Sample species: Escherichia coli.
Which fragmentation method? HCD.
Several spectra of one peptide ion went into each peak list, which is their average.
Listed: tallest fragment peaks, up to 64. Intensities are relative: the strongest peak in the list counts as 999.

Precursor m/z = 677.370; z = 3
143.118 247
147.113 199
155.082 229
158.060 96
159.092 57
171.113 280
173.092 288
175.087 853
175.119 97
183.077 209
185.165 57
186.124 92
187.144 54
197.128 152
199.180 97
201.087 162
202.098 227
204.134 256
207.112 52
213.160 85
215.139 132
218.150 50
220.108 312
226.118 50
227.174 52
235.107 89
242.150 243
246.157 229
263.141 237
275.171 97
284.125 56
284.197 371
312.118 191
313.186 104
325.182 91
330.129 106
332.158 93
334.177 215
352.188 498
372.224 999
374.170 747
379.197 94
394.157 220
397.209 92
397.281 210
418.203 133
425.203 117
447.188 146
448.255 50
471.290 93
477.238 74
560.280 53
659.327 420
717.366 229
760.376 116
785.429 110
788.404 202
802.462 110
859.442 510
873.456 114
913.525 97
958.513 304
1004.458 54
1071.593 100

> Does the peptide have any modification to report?
No modification to report.

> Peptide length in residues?
18 residues long.

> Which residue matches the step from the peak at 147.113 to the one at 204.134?
The gap is 57.021, which matches glycine (G), residue mass 57.021.

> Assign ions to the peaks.
  147.113 y(1)
  204.134 y(2)
  275.171 y(3)
  372.224 y(4)
  471.290 y(5)
  785.429 y(7)
  913.525 y(8)
  201.087 b(2)
  330.129 b(3)
  186.124 y(2)-H2O
  183.077 b(2)-H2O
  312.118 b(3)-H2O
  425.203 b(4)-H2O
  173.092 a(2)
  226.118 internal PAG
  325.182 internal VPAG
  159.092 imm. W

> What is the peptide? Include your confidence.
* EAELATLEFLKQWVPAGK (very high)

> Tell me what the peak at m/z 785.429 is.
The signal at m/z 785.429 corresponds to y(7), namely the last 7 residues (QWVPAGK), charge 1+.

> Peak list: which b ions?
b2 and b3.